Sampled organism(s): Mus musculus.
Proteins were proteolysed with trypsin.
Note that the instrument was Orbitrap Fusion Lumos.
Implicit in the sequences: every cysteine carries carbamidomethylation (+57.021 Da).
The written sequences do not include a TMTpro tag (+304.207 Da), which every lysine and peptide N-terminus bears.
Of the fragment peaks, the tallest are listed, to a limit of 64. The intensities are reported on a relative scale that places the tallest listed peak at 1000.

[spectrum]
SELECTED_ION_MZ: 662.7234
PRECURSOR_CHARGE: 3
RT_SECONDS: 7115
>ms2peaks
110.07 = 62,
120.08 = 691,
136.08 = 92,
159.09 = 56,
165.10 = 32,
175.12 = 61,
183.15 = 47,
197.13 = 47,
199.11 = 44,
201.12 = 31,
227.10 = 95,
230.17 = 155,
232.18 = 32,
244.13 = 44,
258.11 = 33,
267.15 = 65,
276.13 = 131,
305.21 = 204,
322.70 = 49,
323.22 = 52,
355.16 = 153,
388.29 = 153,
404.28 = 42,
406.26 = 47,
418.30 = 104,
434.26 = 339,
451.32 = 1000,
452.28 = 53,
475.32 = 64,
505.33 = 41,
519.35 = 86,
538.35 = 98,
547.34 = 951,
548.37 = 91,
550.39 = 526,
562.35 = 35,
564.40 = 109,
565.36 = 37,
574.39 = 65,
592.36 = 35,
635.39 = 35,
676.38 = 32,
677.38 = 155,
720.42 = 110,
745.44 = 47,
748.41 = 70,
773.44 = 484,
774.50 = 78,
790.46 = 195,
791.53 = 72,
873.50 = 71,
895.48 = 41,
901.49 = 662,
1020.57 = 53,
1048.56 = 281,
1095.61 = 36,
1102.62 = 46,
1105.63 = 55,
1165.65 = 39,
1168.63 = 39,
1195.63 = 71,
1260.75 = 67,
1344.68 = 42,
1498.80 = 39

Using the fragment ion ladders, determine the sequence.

For precursor m/z 662.7234 and charge 3+: neutral mass 1985.148 Da.

y series, read from the C-terminus, starting from water plus a proton (19.018):
y1 451.32: +432.30 = K(+304.21)
y2 550.39: +99.07 = V
y4 791.53: +241.14 = a gap, perhaps L/I + Q
Subtract the last y ion from the whole peptide (MH+): 1194.63 = an open gap

b ions, from the N-terminus, starting at a proton (1.007):
b1 434.26: +433.25 = E with the terminal +304.21
b2 547.34: +113.08 = L/I
b4 773.44: +226.10 = a gap, perhaps E + P
b5 901.49: +128.05 = Q
b6 1048.56: +147.07 = F
b7 1195.63: +147.07 = F

Sequence with mass gaps: EL{226.10}QFF{241.14}VK. L is written for L/I.

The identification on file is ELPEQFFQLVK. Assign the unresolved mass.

226.10: PE, 226.095 by calculation
241.14: QL, 241.143 by calculation
Whole peptide: calculated 1985.148 Da, measured 1985.148.

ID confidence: 99%
Peak labels: F immonium = 120.08, PE-CO internal = 199.11, PE internal = 227.10, EQ internal = 258.11, QF internal = 276.13, tag ion = 305.21, PEQ internal = 355.16, a1 = 406.26, b1 = 434.26, y1 = 451.32, a2 = 519.35, b2 = 547.34, y2 = 550.39, y9++ = 720.42, a4 = 745.44, b4 = 773.44, y4-NH3 = 774.50, y4 = 791.53, a5 = 873.50, b5 = 901.49, a6 = 1020.57, b6 = 1048.56, b7 = 1195.63